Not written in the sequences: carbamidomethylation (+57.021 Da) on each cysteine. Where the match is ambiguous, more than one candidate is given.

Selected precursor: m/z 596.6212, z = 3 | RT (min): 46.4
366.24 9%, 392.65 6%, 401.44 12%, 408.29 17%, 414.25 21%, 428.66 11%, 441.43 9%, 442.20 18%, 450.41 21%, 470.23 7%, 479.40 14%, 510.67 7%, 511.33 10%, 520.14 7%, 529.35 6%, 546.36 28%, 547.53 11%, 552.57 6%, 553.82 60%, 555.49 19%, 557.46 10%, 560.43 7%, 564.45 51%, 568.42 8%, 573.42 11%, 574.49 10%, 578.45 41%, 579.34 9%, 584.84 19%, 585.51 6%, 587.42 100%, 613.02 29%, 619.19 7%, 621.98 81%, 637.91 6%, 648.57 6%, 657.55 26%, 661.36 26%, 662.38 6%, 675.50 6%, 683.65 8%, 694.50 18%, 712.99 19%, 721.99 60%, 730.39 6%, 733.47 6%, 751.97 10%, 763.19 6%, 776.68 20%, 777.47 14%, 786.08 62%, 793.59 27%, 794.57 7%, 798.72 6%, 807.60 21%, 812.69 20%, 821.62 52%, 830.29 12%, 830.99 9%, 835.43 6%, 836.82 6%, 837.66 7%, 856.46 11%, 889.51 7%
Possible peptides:
1. ERDINRDIDDAEQAK	confident, 99%
Mods: none
Mass error: -1.6 ppm
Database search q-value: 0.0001
From protein: ATP synthase subunit b (atpF, A6QIV1)
Location: 51-65
Protein's organism: Staphylococcus aureus
Peak labels: 441.43 [b(7)-H2O++] | 450.41 [b(7)++] | 529.35 [y(5)-NH3] | 546.36 [y(5)] | 547.53 [y(5) isotope] | 553.82 [y(14)+++] | 555.49 [b(9)-H2O++] | 564.45 [b(9)++] | 613.02 [b(10)-H2O++] | 621.98 [b(10)++] | 637.91 [y(11)++] | 657.55 [b(11)++] | 661.36 [y(6)] | 662.38 [y(6) isotope] | 694.50 [y(12)++] | 721.99 [b(12)++] | 751.97 [y(13)++] | 786.08 [b(13)++] | 821.62 [b(14)++] | 830.29 [y(14)++] | 889.51 [y(8)]

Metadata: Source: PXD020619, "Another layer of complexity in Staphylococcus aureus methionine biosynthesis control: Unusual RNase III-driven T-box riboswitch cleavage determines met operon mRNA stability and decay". The material is from Staphylococcus aureus subsp. aureus str. Newman. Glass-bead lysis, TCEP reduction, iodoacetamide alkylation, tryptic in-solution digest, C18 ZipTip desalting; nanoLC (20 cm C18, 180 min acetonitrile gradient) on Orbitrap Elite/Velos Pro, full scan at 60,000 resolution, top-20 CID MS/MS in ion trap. Proteins were digested with trypsin. The technique used to fragment the peptides was CID. Expect fragment mass errors of up to 0.5 m/z.